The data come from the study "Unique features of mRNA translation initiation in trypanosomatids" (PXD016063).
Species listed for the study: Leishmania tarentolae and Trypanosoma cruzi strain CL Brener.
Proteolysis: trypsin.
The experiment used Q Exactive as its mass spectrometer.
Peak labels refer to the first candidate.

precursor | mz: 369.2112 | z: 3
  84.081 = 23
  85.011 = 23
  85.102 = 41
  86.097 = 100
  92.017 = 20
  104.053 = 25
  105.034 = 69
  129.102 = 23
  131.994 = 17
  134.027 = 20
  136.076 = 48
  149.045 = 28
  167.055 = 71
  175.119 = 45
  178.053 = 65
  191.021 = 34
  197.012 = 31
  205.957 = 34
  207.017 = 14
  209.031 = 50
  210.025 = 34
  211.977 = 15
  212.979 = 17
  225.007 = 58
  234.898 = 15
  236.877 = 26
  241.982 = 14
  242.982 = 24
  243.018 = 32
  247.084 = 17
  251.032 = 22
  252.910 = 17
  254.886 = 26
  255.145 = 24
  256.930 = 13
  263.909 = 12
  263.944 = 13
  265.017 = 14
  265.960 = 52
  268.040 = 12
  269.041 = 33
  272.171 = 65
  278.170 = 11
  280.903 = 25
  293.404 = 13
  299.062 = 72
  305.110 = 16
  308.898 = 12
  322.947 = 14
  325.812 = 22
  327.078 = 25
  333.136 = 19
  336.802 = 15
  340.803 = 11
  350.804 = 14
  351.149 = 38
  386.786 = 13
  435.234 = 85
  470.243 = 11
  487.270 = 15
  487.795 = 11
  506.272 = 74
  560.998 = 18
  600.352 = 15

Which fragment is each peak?
immonium K-NH3 84.08
immonium L/I 86.10
immonium M 104.05
immonium Y 136.08
y1 175.12
y2-NH3 255.15
y2 272.17
y3 435.23
b4-NH3 470.24
b4 487.27
y8++ 487.80
y4 506.27
b5 600.35

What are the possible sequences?
#1 MKLNIAYPR	confident

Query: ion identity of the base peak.
Ion: immonium L/I. m/z: 86.097. Corresponds to the immonium ion of leucine or isoleucine.

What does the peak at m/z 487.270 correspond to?
It is b4 at m/z 487.270: the first 4 residues (MKLN), charge 1+.

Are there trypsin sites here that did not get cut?
Missed sites: 1, after K2.

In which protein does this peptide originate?
40S ribosomal protein S6 (Tc00.1047053510769.49, Q4DSU0, Trypanosoma cruzi), residues 1 to 9; the same sequence is also encoded elsewhere (other genes: 2).